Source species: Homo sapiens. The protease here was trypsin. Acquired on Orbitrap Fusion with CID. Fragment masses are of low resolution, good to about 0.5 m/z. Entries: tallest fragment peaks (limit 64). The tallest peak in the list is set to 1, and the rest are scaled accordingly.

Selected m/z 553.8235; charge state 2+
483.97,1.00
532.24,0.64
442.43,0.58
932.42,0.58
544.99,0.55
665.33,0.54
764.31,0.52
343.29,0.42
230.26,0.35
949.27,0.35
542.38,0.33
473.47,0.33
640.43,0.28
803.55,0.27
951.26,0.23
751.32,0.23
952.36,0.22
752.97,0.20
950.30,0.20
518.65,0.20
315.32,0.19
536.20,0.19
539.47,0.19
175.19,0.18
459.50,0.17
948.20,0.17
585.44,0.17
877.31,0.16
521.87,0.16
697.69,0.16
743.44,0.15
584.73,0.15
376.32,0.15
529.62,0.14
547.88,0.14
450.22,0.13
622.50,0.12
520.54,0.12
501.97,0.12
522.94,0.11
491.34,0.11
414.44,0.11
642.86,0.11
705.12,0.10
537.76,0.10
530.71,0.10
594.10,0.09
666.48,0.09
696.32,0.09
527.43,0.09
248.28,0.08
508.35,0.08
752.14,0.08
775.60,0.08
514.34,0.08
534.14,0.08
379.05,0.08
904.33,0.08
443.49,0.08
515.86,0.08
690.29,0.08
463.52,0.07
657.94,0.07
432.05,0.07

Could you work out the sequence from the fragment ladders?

The neutral mass calculated from the precursor m/z 553.8235 and charge 2+ is 1105.632 Da.

Reading the y ions from the C-terminus, with water plus a proton (19.018) as the start:
y1 175.19: +156.17 = R
y 665.33: +490.14 = an unread stretch
y 764.31: +98.98 = V
The gap from the last y ion to the whole peptide (MH+) is 342.33, which corresponds to L/I with the terminal +229.16

The b ladder begins at 1.007 (a proton) and is read from the N-terminus:
b1 343.29: +342.28 = L/I with the terminal +229.16
b2 442.43: +99.14 = V
b3 539.47: +97.04 = P
b4 640.43: +100.96 = T
b5 803.55: +163.12 = Y
b6 932.42: +128.87 = E
(MH+ - H2O) less the final b ion: 156.21 = R

Peptide match [+229.1629]-IVPTYER; calc. mass 1105.633 Da. Telling L from I takes more than these masses.

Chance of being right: 0.98
Annotated peaks:
442.43 → b2
932.42 → b6
544.99 → prec-H2O^2
665.33 → y5
764.31 → y6
343.29 → b1
640.43 → b4
803.55 → b5
315.32 → a1
539.47 → b3
175.19 → y1
450.22 → y3-NH3
622.50 → b4-H2O
414.44 → a2
666.48 → y5 M+1
443.49 → b2 M+1